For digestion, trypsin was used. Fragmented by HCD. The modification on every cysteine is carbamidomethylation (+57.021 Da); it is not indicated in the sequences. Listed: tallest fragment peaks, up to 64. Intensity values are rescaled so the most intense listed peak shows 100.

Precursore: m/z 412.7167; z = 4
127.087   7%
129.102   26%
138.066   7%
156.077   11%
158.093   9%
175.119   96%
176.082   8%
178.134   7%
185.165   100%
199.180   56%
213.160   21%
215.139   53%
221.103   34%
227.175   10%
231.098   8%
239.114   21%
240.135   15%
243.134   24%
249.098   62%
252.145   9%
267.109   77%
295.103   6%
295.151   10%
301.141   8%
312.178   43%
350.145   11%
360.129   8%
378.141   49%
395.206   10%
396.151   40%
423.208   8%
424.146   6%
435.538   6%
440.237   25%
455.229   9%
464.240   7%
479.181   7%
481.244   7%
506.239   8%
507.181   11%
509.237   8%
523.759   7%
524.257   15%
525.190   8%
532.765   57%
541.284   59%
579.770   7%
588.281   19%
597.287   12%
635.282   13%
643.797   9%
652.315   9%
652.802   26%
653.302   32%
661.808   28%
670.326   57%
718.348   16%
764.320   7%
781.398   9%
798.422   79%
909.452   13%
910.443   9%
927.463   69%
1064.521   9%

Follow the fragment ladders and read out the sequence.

For the precursor at m/z 412.7167 in charge state 4+, the neutral mass is 1646.838 Da.

y ladder, read from the C-terminal end, beginning with water plus a proton (19.018):
y1 175.119: +156.101 = R
y2 312.178: +137.059 = H
y3 440.237: +128.059 = Q
y4 541.284: +101.047 = T
y5 670.326: +129.042 = E
y6 798.422: +128.096 = K
y7 927.463: +129.041 = E
y8 1064.521: +137.058 = H
Subtracting the last y ion from MH+: 583.32 = residues not identified by this step

What the steps support is [583.32 Da]HEKETQHR; they leave the rest open.

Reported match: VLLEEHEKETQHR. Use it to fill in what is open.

VLLEE weighs 583.322, for the gap of 583.32.
The peptide's calculated mass is 1646.838 Da.

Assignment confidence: 0.99
Fragment annotation: 158.093 -> y(1)-NH3; 175.119 -> y(1); 185.165 -> a(2); 199.180 -> internal LL-CO; 213.160 -> b(2); 215.139 -> internal LE-CO; 227.175 -> internal LL; 231.098 -> internal ET; 239.114 -> internal EH-CO; 243.134 -> internal LE; 249.098 -> internal EH-H2O; 267.109 -> internal EH; 295.151 -> y(2)-NH3; 312.178 -> y(2); 378.141 -> internal EEH-H2O; 395.206 -> internal HEK; 396.151 -> internal EEH; 423.208 -> y(3)-NH3; 440.237 -> y(3); 455.229 -> y(7)-H2O^2; 464.240 -> y(7)^2; 509.237 -> internal LEEH; 523.759 -> y(8)-H2O^2; 524.257 -> y(4)-NH3; 525.190 -> internal EEHE; 532.765 -> y(8)^2; 541.284 -> y(4); 588.281 -> y(9)-H2O^2; 597.287 -> y(9)^2; 652.315 -> y(5)-H2O; 652.802 -> y(10)-H2O^2; 653.302 -> y(5)-NH3; 661.808 -> y(10)^2; 670.326 -> y(5); 718.348 -> y(11)^2; 781.398 -> y(6)-NH3; 798.422 -> y(6); 909.452 -> y(7)-H2O; 910.443 -> y(7)-NH3; 927.463 -> y(7); 1064.521 -> y(8)